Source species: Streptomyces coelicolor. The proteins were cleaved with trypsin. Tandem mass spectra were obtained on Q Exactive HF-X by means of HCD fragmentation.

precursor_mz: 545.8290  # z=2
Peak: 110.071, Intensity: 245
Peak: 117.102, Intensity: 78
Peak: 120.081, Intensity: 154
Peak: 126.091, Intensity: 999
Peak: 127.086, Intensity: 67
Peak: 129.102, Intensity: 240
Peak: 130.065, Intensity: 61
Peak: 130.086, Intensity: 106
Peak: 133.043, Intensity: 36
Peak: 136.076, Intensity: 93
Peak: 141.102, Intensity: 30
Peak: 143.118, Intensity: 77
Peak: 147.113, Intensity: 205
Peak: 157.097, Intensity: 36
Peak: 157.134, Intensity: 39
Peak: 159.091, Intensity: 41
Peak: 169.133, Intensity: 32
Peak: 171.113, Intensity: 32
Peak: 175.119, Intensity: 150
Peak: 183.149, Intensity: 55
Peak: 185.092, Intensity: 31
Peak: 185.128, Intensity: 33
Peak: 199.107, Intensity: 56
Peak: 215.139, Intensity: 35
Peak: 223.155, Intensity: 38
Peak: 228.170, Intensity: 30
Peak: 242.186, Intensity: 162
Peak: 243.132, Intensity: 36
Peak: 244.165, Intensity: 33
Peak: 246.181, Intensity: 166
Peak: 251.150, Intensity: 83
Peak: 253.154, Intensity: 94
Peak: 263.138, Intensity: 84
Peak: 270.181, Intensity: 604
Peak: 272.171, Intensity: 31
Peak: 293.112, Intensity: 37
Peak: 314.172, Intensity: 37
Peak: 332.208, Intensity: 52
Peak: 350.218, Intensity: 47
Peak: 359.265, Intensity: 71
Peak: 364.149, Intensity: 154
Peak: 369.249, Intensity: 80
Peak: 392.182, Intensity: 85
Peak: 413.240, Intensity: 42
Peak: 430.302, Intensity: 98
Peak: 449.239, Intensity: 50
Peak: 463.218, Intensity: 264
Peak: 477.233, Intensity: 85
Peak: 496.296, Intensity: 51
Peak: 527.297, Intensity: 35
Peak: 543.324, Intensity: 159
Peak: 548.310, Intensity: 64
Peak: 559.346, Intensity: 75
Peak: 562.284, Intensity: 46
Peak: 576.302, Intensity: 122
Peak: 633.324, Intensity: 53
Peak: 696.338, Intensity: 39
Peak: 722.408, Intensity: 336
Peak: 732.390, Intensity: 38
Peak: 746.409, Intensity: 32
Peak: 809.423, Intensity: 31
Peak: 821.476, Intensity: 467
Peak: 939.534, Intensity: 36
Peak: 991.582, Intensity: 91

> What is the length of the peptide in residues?
9 residues in total.

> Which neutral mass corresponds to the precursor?
That works out to 1089.643 Da: (m/z − 1.00728) × 2.

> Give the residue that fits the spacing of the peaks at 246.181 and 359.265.
The observed gap, 113.084, agrees with the residue mass of leucine or isoleucine (L/I), 113.084.

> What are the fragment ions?
147.113 is y1; 246.181 is y2; 359.265 is y3; 430.302 is y4; 559.346 is y5; 722.408 is y6; 821.476 is y7; 991.582 is y8; 496.296 is y8^2+; 270.181 is b2; 369.249 is b3; 732.390 is b6; 129.102 is y1-18; 130.086 is y1-17; 228.170 is y2-18; 253.154 is b2-17; 242.186 is a2; 314.172 is internal-EAI; 364.149 is internal-YEA; 392.182 is internal-VYE; 413.240 is internal-EAIV; 463.218 is internal-VYEA; 477.233 is internal-YEAI; 562.284 is internal-K[+42.0106]VYE; 126.091 is immonium K(ac)-17; 136.076 is immonium Y; 143.118 is immonium K(ac)

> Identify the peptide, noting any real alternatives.
1. VK[+42.0106]VYEAIVK [0.99]

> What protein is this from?
DNA-directed RNA polymerase subunit beta (rpoB, Q9L0L0), residues 1085 to 1093.